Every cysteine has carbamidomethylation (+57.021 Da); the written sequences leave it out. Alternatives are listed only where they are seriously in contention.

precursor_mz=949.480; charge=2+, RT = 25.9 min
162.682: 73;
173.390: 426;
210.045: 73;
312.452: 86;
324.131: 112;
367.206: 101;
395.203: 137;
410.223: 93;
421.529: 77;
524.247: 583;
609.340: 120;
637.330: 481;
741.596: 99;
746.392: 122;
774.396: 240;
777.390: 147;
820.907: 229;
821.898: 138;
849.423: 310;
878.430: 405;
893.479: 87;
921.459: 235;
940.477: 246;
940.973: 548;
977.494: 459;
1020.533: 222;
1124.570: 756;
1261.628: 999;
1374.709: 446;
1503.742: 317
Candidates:
  SLGHELHFVTNNSSLSR - 99%
Calculated mass: 1896.9442 Da; Intensity explained: 86%; From protein: Putative hydrolase YutF (yutF, A0A0D8FXI2); Location: 30-46; Order taken from the database: S1-L2, N11-R17
Assigned peaks: y11 1261.63, y10 1124.57, b5 524.25, prec-NH3²⁺ 940.97, b6 637.33, y9 977.49, y12 1374.71, y8 878.43, y13 1503.74, y15²⁺ 849.42, prec-H2O²⁺ 940.48, b7 774.40, b8 921.46, y14²⁺ 820.91, b9 1020.53, y7 777.39, b4 395.20, a7 746.39, a6 609.34, internal-GHE 324.13, a4 367.21

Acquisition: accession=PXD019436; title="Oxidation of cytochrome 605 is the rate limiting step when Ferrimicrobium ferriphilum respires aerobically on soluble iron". In terms of species, the sample is from Ferrimicrobium acidiphilum DSM 19497. The peptides come from proteins digested with trypsin. Mass spectrometer Orbitrap Fusion, fragmentation HCD.